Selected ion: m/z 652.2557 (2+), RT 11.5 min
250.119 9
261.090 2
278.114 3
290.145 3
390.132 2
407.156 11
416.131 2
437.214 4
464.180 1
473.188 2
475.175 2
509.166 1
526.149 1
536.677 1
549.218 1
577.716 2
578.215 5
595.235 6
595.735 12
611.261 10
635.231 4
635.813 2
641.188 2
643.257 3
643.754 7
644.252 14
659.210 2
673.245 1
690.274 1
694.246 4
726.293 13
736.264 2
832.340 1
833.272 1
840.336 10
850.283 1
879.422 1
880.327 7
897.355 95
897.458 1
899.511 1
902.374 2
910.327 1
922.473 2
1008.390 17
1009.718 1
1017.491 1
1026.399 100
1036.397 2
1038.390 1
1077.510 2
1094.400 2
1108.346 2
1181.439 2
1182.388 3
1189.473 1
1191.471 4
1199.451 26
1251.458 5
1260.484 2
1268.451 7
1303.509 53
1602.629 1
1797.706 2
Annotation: 290.145 is y2+ +DR | 437.214 is y3+ +F | 611.261 is y4+ +C(pam) | 726.293 is y5+ +D | 840.336 is y6+ +N | 897.355 is y7+ +G | 1026.399 is y8+ +E | 1189.473 is y9+ +Y | 595.235 is y9++ | 278.114 is b2+ +NY | 407.156 is b3+ +E | 464.180 is b4+ +G | 578.215 is b5+ +N | 880.327 is y7-NH3+ | 1008.390 is y8-H2O+ | 261.090 is b2-NH3+ | 390.132 is b3-NH3+ | 850.283 is b7-NH3+ | 250.119 is a2+ | 643.257 is prec-H2O++ | 1303.509 is prec+
ID: NYEGNDC(pam)FDR
Reliability: probable
Modified residues: propionamide on C7
Formula: C53H74N16O21S
Calculated mass: 1302.4935 Da
Mass error: +2.6 ppm
Matched intensity: 72%
Cleavages seen: 8 of 9
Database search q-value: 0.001
Observed mass: 1302.497 Da

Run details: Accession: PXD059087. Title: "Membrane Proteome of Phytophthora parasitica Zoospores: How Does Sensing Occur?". Organism: Phytophthora nicotianae. Experimental condition: material: zoospore flagella membrane fraction; time: zoospore stage; medium: V8 liquid medium, then 2% water agar for 7 days, zoospores released in water; extract: membrane-enriched (Mem-PER), SDS-PAGE gel band in-gel tryptic digest. For digestion, trypsin was used. Instrument | timsTOF Pro.